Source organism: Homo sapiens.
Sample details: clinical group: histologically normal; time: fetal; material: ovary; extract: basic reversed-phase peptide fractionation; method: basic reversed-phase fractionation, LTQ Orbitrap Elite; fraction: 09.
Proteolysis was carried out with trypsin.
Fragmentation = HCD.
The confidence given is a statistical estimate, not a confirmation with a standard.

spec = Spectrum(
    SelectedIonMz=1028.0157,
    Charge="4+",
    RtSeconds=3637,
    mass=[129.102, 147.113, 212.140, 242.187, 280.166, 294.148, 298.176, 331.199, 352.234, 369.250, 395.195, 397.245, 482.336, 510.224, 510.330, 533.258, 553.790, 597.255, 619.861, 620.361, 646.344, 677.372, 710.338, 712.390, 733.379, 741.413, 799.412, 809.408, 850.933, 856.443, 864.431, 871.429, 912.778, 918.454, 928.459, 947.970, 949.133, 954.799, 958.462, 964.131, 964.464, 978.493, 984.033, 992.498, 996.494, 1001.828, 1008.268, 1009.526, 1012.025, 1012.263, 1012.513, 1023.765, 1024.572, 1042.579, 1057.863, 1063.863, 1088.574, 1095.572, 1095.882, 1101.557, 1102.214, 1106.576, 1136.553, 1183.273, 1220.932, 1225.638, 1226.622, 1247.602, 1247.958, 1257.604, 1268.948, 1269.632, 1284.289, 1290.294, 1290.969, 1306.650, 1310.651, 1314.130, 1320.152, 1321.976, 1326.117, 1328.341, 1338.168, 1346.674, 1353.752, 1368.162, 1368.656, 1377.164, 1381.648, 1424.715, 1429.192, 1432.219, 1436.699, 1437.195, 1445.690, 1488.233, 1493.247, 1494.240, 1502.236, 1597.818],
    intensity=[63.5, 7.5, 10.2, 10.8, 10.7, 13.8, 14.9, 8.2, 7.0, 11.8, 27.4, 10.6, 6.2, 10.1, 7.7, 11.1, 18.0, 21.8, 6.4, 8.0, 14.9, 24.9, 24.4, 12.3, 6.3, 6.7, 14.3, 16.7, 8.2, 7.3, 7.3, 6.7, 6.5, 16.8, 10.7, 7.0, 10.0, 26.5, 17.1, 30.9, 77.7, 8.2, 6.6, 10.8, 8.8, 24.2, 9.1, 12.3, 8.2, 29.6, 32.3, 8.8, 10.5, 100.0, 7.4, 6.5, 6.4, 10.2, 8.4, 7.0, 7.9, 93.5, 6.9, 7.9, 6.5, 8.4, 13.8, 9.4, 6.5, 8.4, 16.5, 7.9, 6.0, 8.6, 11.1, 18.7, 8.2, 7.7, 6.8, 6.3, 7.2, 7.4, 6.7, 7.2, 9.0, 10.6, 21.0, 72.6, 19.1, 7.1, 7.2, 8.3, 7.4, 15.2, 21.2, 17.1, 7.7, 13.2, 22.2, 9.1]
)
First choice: KLQEIEDRIIDEDEEVEADRNVNHLPSLVLSDTM[Oxidation]K
Probability: 99%
Could also be: none found
Molecular formula: C173H286N48O65S
Error: +1.6 ppm
Intensity explained: 64%
Protein: Coiled-coil domain-containing protein 117 (CCDC117, Q8IWD4)
Position in protein: 148-182
Protein's organism: Homo sapiens
Observed mass: 4108.034 Da
Residues whose order the peaks leave open: K1-L2, Q3-E6, R8-I10, V16-V22, S27-L28
Ion assignments: 147.113 y(1)+ | 294.148 y(2)+ | 395.195 y(3)+ | 510.224 y(4)+ | 597.255 y(5)+ | 710.338 y(6)+ | 809.408 y(7)+ | 1009.526 y(9)+ | 1106.576 y(10)+ | 553.790 y(10)++ | 1314.130 y(23)++ | 242.187 b(2)+ | 741.413 b(6)+ | 856.443 b(7)+ | 619.861 b(10)++ | 1353.752 b(11)+ | 677.372 b(11)++ | 1597.818 b(13)+ | 799.412 b(13)++ | 928.459 b(15)++ | 1320.152 b(22)++ | 1377.164 b(23)++ | 918.454 b(23)+++ | 1445.690 b(24)++ | 964.131 b(24)+++ | 1502.236 b(25)++ | 1001.828 b(25)+++ | 129.102 y(1)-H2O+ | 331.199 y(3)-CH4SO+ | 533.258 y(5)-CH4SO+ | 646.344 y(6)-CH4SO+ | 992.498 y(9)-NH3+ | 1042.579 y(10)-CH4SO+ | 1088.574 y(10)-H2O+ | 1247.602 y(22)-H2O++ | 352.234 b(3)-H2O+ | 298.176 b(5)-NH3++ | 733.379 b(12)-NH3++ | 1368.162 b(23)-H2O++ | 1368.656 b(23)-NH3++ | 1436.699 b(24)-H2O++ | 1437.195 b(24)-NH3++ | 1493.247 b(25)-H2O++ | 1023.765 precursor-NH3++++ | 397.245 int. PSLV | 510.330 int. PSLVL | 620.361 b(10)++ M+1 | 964.464 b(24)+++ M+1